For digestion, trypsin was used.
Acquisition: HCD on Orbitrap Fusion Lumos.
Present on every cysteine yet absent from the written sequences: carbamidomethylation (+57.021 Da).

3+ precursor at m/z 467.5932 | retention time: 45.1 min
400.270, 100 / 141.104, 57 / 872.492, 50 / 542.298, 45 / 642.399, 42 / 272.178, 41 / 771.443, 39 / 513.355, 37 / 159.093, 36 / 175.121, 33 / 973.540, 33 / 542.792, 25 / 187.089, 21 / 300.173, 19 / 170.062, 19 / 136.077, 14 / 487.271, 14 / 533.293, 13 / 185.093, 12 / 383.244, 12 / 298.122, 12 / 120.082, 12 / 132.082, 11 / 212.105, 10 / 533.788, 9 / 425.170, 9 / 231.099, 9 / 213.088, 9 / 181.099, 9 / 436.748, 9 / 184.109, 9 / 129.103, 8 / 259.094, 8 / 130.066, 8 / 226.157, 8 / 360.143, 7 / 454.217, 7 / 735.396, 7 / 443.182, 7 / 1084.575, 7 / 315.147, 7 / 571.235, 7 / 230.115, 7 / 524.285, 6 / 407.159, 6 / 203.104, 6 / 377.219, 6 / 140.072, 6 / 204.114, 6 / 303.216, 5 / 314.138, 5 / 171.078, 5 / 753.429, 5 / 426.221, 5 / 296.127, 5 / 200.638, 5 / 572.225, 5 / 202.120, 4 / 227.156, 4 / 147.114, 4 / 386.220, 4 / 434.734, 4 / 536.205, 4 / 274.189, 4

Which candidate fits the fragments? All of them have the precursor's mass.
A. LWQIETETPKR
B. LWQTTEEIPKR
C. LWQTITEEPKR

Best fit: B

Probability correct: 0.98
Annotation:
- 159.093: imm. W
- 175.121: y1
- 185.093: int. TT-18
- 200.638: y3(2+)
- 202.120: int. QT-28
- 203.104: int. TT
- 212.105: int. QT-18
- 213.088: int. TE-18
- 226.157: int. PK
- 230.115: int. QT
- 231.099: int. TE
- 259.094: int. EE
- 272.178: a2
- 300.173: b2
- 303.216: y2
- 315.147: int. WQ
- 360.143: int. TEE
- 377.219: y6-18(2+)
- 383.244: y3-17
- 386.220: y6(2+)
- 400.270: y3
- 436.748: y7(2+)
- 487.271: y8(2+)
- 513.355: y4
- 542.298: y9-18(2+)
- 542.792: y9-17(2+)
- 642.399: y5
- 753.429: y6-18
- 771.443: y6
- 872.492: y7
- 973.540: y8
- 1084.575: y9-17